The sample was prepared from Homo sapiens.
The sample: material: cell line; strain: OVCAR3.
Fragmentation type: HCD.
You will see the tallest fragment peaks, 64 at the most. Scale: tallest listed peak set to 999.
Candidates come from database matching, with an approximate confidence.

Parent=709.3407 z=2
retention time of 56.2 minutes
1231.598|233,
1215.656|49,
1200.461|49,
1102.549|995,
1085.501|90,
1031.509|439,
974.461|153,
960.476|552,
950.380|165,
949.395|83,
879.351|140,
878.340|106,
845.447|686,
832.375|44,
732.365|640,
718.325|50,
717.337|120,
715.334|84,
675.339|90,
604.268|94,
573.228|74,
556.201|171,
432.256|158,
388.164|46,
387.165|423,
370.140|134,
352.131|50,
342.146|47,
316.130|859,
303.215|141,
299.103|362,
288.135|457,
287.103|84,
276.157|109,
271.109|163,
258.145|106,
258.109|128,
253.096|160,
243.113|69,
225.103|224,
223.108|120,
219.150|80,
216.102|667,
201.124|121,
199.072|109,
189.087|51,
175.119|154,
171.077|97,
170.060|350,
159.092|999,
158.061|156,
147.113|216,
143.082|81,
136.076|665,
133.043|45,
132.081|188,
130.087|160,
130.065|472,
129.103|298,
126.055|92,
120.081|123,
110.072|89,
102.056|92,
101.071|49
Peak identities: 147.113 is y1, 303.215 is y2, 432.256 is y3, 675.339 is y5, 732.365 is y6, 845.447 is y7, 960.476 is y8, 1031.509 is y9, 1102.549 is y10, 1231.598 is y11, 316.130 is b2, 387.165 is b3, 573.228 is b5, 129.103 is y1-H2O, 130.087 is y1-NH3, 715.334 is y6-NH3, 288.135 is a2, 143.082 is internal AA, 258.109 is internal AAD, 102.056 is immonium E, 159.092 is immonium W
Hits:
1. WEAADLGNEERK 0.99
Mods: none
Formula: C60H92N18O22
Precursor error: +2.5 ppm
Bonds covered: 10 of 11
Stretches of unproven order: N8-E9